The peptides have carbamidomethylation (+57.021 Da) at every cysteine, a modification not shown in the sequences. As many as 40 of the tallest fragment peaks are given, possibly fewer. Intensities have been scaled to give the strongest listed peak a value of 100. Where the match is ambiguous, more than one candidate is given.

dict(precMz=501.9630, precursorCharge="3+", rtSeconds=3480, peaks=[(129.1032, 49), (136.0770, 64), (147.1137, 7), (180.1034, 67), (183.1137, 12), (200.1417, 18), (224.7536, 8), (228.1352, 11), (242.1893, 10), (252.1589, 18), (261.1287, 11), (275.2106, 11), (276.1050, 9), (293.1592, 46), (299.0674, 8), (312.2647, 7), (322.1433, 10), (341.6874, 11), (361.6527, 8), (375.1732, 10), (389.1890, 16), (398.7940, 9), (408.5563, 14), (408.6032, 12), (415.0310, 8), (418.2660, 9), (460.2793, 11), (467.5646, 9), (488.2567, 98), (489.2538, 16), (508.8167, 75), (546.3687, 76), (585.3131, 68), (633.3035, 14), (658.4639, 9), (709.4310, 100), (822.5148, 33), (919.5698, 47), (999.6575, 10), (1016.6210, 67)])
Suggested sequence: IM[Oxidation]QVPPLYSALKK - 0.99
Elemental formula: C70H118N16O18S | Share of listed intensity explained: 72% | Backbone bonds with an ion: 9 of 12 | Precursor neutral mass: 1502.867 Da | Residues whose order the peaks leave open: I1-M2, S9-L11
Explained peaks:
  147.11 y1
  275.21 y2
  546.37 y5
  709.43 y6
  822.51 y7
  919.57 y8
  1016.62 y9
  508.82 y9^2
  261.13 b2
  389.19 b3
  488.26 b4
  585.31 b5
  129.10 y1-H2O
  200.14 int. QV-CO
  228.14 int. QV
  242.19 int. LK
  276.11 int. M[Oxidation]Q
  322.14 int. YSA
  375.17 int. M[Oxidation]QV
  136.08 Imm-Y

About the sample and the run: The sample was obtained from Homo sapiens. MS2 fragmentation method: HCD.